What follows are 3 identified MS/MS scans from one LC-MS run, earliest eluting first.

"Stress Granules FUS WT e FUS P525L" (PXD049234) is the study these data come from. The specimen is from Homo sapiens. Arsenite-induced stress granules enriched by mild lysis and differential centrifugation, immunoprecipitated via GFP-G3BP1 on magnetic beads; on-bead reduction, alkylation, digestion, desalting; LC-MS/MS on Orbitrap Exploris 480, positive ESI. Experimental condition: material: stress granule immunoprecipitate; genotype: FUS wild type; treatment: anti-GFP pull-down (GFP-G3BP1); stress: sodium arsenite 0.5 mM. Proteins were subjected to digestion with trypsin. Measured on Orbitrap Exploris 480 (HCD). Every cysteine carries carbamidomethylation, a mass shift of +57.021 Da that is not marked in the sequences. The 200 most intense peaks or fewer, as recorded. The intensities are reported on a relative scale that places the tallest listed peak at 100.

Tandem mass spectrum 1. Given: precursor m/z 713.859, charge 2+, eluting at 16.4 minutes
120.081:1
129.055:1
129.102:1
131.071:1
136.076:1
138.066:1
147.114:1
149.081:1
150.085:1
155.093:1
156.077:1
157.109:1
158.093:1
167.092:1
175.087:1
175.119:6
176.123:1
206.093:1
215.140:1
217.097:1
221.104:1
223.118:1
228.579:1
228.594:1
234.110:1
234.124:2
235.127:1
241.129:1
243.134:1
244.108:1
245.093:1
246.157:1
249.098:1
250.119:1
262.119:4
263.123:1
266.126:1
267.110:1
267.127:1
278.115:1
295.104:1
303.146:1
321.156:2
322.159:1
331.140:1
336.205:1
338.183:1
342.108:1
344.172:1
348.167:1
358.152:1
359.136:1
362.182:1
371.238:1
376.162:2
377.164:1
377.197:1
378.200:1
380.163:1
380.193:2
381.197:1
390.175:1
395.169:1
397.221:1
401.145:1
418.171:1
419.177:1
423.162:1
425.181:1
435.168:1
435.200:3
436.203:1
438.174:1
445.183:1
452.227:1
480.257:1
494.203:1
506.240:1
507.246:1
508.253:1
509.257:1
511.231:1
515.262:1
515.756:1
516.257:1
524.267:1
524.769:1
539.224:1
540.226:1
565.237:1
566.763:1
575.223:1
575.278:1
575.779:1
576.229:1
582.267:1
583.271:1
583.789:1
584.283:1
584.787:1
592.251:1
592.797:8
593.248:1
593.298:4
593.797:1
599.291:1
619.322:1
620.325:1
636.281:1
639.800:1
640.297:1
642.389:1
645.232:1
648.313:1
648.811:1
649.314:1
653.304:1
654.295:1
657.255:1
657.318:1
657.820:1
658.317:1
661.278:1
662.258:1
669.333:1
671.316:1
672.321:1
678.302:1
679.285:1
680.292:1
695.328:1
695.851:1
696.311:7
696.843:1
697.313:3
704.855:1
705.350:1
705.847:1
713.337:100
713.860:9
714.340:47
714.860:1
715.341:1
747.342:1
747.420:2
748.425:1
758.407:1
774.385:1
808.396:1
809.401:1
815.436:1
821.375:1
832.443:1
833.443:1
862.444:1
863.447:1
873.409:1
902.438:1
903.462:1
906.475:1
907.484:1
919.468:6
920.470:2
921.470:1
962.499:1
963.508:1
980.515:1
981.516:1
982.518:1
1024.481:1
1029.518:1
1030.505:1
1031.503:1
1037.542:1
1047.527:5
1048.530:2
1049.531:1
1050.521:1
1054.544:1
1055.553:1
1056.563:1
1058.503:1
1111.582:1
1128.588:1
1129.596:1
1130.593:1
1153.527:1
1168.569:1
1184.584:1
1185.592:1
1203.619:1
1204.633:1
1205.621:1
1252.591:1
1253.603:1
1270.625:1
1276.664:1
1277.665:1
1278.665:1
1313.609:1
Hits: {"IEHQGDKLEMAR": "very strong, 99%"}
Explained intensity: 26% | Source protein: Outer dense fiber protein 2 (ODF2, Q5BJF6)
Labelled peaks: y1 at 175.119 | y2 at 246.157 | y3 at 377.197 | y4 at 506.240 | y5 at 619.322 | y6 at 747.420 | y7 at 862.444 | y8 at 919.468 | y9 at 1047.527 | y9^2 at 524.267 | y10 at 1184.584 | y10^2 at 592.797 | y11^2 at 657.318 | b2 at 243.134 | b3 at 380.193 | b4 at 508.253 | b7 at 808.396 | b9 at 1050.521 | b11 at 1252.591 | y1-H2O at 157.109 | y1-NH3 at 158.093 | y8-NH3 at 902.438 | y9-H2O at 1029.518 | y9-NH3 at 1030.505 | y9-H2O^2 at 515.262 | y9-NH3^2 at 515.756 | y10-H2O^2 at 583.789 | y10-NH3^2 at 584.283 | y11-H2O^2 at 648.313 | b3-H2O at 362.182 | b8-H2O at 903.462 | a2 at 215.140 | a4 at 480.257 | prec-H2O^2 at 704.855 | prec-NH3^2 at 705.350 | prec^2 at 713.860 | internal-EH-H2O at 249.098 | internal-HQ at 266.126 | internal-EH at 267.110 | internal-EHQ at 395.169 | internal-HQGD at 438.174 | y1+i at 176.123 | internal-HQ+i at 267.127 | y3+i at 378.200 | b3+i at 381.197 | y4+i at 507.246 | b4+i at 509.257 | y9-NH3^2+i at 516.257 | y9^2+i at 524.769 | y10-NH3^2+i at 584.787 | y10^2+i at 593.298 | y10^2+2i at 593.797 | y5+i at 620.325 | y11-H2O^2+i at 648.811 | y11-H2O^2+2i at 649.314 | y11^2+i at 657.820 | y11^2+2i at 658.317 | prec-NH3^2+i at 705.847 | y6+i at 748.425 | b7+i at 809.401 | y7+i at 863.447 | y8+i at 920.470 | y8+2i at 921.470 | y9-NH3+i at 1031.503 | y9+i at 1048.530 | y9+2i at 1049.531 | y10+i at 1185.592 | b11+i at 1253.603

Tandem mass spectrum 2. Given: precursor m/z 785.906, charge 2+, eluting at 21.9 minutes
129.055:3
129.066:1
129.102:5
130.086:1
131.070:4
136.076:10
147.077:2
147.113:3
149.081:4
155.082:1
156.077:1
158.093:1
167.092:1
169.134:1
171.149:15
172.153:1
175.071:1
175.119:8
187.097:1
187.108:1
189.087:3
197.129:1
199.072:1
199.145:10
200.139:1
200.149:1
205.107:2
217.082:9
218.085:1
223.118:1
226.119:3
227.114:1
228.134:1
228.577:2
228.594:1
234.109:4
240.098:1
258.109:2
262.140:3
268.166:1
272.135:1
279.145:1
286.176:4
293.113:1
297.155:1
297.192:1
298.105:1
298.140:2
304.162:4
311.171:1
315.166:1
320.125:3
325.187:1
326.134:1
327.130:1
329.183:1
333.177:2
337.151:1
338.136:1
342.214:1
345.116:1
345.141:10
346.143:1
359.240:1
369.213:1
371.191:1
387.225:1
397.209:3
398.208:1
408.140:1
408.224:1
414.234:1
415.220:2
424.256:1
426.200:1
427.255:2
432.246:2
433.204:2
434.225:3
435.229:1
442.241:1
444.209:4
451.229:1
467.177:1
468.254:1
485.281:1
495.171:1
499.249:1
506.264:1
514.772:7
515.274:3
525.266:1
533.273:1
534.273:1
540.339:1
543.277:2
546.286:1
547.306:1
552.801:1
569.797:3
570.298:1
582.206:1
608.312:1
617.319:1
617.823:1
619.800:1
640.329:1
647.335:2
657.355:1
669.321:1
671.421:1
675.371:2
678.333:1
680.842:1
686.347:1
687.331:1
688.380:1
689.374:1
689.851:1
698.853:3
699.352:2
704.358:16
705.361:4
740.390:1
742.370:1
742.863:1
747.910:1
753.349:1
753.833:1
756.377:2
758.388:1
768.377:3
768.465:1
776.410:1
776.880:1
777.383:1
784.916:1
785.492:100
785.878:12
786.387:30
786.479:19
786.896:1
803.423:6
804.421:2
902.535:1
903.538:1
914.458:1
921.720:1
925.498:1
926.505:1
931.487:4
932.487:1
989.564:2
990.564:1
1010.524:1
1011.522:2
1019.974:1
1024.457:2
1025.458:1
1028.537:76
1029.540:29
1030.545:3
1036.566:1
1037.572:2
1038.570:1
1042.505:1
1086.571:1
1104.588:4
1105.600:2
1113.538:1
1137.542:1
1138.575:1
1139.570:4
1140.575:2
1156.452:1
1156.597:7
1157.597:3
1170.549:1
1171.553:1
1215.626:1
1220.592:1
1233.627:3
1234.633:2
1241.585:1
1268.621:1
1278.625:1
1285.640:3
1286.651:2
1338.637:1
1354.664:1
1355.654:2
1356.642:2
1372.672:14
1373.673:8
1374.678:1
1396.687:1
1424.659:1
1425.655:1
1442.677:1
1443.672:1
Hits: {"VVSEQPQVGTLEER": "very strong, 99%"}
Explained intensity: 48% | Source protein: Centriole and centriolar satellite protein OFD1 (OFD1, O75665)
Labelled peaks: y1 at 175.119 | y2 at 304.162 | y3 at 433.204 | y4 at 546.286 | y5 at 647.335 | y6 at 704.358 | y7 at 803.423 | y8 at 931.487 | y9 at 1028.537 | y9^2 at 514.772 | y10 at 1156.597 | y11 at 1285.640 | y12 at 1372.672 | b2 at 199.145 | b3 at 286.176 | b4 at 415.220 | b5 at 543.277 | b6 at 640.329 | b13 at 1396.687 | y1-NH3 at 158.093 | y6-H2O at 686.347 | y6-NH3 at 687.331 | y8-NH3 at 914.458 | y9-H2O at 1010.524 | y9-NH3^2 at 506.264 | y10-NH3 at 1139.570 | y10-H2O^2 at 569.797 | y11-NH3 at 1268.621 | y12-H2O at 1354.664 | y12-NH3 at 1355.654 | b3-H2O at 268.166 | b4-H2O at 397.209 | b5-H2O at 525.266 | a2 at 171.149 | a4 at 387.225 | internal-VS at 187.108 | internal-SE-CO at 189.087 | internal-SE-H2O at 199.072 | internal-QV-CO at 200.139 | internal-SE at 217.082 | internal-QP at 226.119 | internal-QV at 228.134 | internal-EQ-H2O at 240.098 | internal-EQ at 258.109 | internal-PQV at 325.187 | internal-SEQ-H2O at 327.130 | internal-SEQ at 345.141 | internal-VSEQ at 444.209 | a2+i at 172.153 | b2+i at 200.149 | internal-SE+i at 218.085 | internal-SEQ+i at 346.143 | b4-H2O+i at 398.208 | y9^2+i at 515.274 | y10-H2O^2+i at 570.298 | y6+i at 705.361 | y7+i at 804.421 | y8+i at 932.487 | y9+i at 1029.540 | y9+2i at 1030.545 | y10-NH3+i at 1140.575 | y10+i at 1157.597 | y11+i at 1286.651 | y12+i at 1373.673 | y12+2i at 1374.678

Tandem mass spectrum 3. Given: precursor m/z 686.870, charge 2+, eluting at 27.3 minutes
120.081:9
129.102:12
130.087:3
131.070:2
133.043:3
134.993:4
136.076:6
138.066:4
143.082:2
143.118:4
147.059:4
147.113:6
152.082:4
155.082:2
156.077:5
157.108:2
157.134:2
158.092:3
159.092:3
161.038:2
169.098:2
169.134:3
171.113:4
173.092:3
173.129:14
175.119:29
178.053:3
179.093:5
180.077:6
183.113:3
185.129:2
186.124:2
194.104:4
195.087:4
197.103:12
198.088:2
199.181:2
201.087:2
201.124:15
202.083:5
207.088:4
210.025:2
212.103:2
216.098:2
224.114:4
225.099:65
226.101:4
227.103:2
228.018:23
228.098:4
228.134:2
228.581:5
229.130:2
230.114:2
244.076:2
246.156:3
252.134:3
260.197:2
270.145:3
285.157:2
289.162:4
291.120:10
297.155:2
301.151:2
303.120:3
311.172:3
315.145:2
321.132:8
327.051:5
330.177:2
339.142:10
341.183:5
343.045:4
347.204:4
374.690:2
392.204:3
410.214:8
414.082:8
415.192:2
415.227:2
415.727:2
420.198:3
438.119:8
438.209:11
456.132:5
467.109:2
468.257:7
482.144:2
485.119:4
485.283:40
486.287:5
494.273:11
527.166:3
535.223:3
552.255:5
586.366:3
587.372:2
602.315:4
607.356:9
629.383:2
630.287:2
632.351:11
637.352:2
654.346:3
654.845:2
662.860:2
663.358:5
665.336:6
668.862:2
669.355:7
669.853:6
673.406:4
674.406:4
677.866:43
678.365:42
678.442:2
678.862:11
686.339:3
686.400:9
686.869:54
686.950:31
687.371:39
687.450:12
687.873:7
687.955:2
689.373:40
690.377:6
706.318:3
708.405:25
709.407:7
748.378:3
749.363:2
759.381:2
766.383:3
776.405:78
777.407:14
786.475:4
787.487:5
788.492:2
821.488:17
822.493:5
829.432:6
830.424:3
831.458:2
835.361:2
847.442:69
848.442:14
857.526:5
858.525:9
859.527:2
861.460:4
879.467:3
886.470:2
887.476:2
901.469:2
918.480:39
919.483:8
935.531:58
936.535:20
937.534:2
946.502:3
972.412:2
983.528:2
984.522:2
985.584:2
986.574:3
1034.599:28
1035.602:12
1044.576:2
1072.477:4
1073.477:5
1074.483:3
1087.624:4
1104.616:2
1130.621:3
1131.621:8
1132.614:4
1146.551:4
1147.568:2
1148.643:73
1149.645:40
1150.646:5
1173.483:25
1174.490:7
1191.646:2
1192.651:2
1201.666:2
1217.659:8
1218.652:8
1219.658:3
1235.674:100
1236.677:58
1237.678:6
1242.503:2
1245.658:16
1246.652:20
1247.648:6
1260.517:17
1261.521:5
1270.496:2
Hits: {"HSNVNLTIFTAR": "very strong, 99%"}
Explained intensity: 50%
Labelled peaks: y1 at 175.119 | y2 at 246.156 | y3 at 347.204 | y4 at 494.273 | y5 at 607.356 | y6 at 708.405 | y7 at 821.488 | y8 at 935.531 | y9 at 1034.599 | y10 at 1148.643 | y11 at 1235.674 | b2 at 225.099 | b3 at 339.142 | b4 at 438.209 | b5 at 552.255 | b6 at 665.336 | b7 at 766.383 | b8 at 879.467 | y1-H2O at 157.108 | y1-NH3 at 158.092 | y2-NH3 at 229.130 | y3-NH3 at 330.177 | y10-NH3 at 1131.621 | y11-H2O at 1217.659 | y11-NH3 at 1218.652 | b2-H2O at 207.088 | b3-H2O at 321.132 | b4-H2O at 420.198 | b5-NH3 at 535.223 | b7-H2O at 748.378 | b7-NH3 at 749.363 | b7-H2O^2 at 374.690 | b8-H2O at 861.460 | a2 at 197.103 | a4 at 410.214 | prec-H2O^2 at 677.866 | prec^2 at 686.869 | internal-TA-H2O at 155.082 | internal-TA at 173.092 | internal-SN at 202.083 | internal-NL at 228.134 | internal-SNV at 301.151 | internal-SNVN at 415.192 | imm(F) at 120.081 | b2+i at 226.101 | prec-H2O^2+i at 678.365 | prec-H2O^2+2i at 678.862 | prec^2+i at 687.371 | prec^2+2i at 687.873 | y6+i at 709.407 | y7+i at 822.493 | y8+i at 936.535 | y8+2i at 937.534 | y9+i at 1035.602 | y10+i at 1149.645 | y10+2i at 1150.646 | y11-NH3+i at 1219.658 | y11+i at 1236.677 | y11+2i at 1237.678